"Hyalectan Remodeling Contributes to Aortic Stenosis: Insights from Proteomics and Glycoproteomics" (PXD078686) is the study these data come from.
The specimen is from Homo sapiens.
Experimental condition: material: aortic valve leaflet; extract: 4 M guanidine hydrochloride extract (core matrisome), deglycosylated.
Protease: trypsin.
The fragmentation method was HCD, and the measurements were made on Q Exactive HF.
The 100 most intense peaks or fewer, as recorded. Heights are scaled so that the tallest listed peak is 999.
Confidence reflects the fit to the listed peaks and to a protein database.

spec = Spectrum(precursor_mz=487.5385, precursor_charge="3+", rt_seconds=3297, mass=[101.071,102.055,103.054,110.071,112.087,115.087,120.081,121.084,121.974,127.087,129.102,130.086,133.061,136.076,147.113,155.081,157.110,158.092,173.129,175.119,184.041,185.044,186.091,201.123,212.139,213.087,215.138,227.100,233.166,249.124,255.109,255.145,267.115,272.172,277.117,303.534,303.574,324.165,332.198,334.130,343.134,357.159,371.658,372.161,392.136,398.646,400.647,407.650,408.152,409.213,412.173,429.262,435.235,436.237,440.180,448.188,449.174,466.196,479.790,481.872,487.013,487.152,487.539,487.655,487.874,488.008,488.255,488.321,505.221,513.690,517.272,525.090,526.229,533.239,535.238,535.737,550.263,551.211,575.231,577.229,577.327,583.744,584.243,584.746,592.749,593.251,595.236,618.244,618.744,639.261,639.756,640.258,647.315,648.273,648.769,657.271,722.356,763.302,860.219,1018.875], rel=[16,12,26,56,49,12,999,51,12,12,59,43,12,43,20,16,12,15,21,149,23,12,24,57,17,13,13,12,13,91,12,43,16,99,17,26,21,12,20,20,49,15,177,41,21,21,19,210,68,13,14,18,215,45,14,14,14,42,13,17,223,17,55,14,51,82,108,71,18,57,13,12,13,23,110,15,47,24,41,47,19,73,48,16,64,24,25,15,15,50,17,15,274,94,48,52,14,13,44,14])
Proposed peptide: FEDGVLDPDYPR plus a calcium ion in place of two protons (+37.947 Da), site not determined
How sure: probable
Protein match: Vitronectin (VTN, P04004) | Organism: Homo sapiens | Neutral mass: 1459.594 Da
Fragment assignments: imm F 120.081, y5 647.315, y3 435.235, y1 175.119, y9++ 535.238, y2 272.172, a2 249.124, y10-H2O++ 583.744, y10++ 592.749, precursor+++ 487.539, y11++ 657.271, imm F isotope 121.084, precursor+++ isotope 487.874, imm R-NH3 112.087, y10-H2O++ isotope 584.243, y4 550.263, y3 isotope 436.237, y2-NH3 255.145, imm Y 136.076, y10++ isotope 593.251, y4-NH3 533.239, y6-NH3++ 392.136, y6++ 400.647, b2 277.117, y10-H2O++ 2nd isotope 584.746, y1-NH3 158.092, y9+++ 357.159, y9++ isotope 535.737, y7-H2O++ 448.188, y9-H2O++ 526.229, internal PD 213.087, y1-H2O 157.110, imm E 102.055, y5++ 324.165